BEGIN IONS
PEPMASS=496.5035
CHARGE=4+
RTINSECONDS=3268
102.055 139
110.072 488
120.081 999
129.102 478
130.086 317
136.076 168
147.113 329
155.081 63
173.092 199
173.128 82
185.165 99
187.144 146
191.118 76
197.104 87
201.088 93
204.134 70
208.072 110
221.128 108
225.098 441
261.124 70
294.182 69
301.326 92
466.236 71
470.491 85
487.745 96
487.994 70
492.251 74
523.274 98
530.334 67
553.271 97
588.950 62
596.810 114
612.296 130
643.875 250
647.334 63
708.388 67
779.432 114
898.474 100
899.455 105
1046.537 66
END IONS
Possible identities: {"SHTLNHTFFYGREVFK": "99%"}
Chemical formula: C93H131N25O24
Precursor error: +2.5 ppm
Backbone bonds with an ion: 8 of 15
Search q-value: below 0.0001
Order not fixed by the main ion series: S1-H2, T3-N5, Y10-V14
Peak identities:
| m/z | ion |
|---|---|
| 102.055 | E immonium |
| 110.072 | H immonium |
| 120.081 | F immonium |
| 129.102 | y1-H2O |
| 130.086 | y1-NH3 |
| 136.076 | Y immonium |
| 147.113 | y1 |
| 197.104 | a2 |
| 225.098 | b2 |
| 294.182 | y2 |
| 523.274 | y8 2+ |
| 553.271 | b5 |
| 596.810 | y9 2+ |
| 647.334 | y10 2+ |
| 898.474 | y7 |

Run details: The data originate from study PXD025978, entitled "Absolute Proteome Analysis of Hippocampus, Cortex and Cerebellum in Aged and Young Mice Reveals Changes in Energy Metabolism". Sample origin: Mus musculus. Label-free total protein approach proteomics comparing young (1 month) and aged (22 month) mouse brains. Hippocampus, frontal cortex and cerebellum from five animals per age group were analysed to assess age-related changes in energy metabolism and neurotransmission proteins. Sample conditions: strain: C57BL/10J; extract: SDS lysate, MED FASP LysC and trypsin digest. The peptides result from digestion with trypsin. Measured on Q Exactive HF (HCD).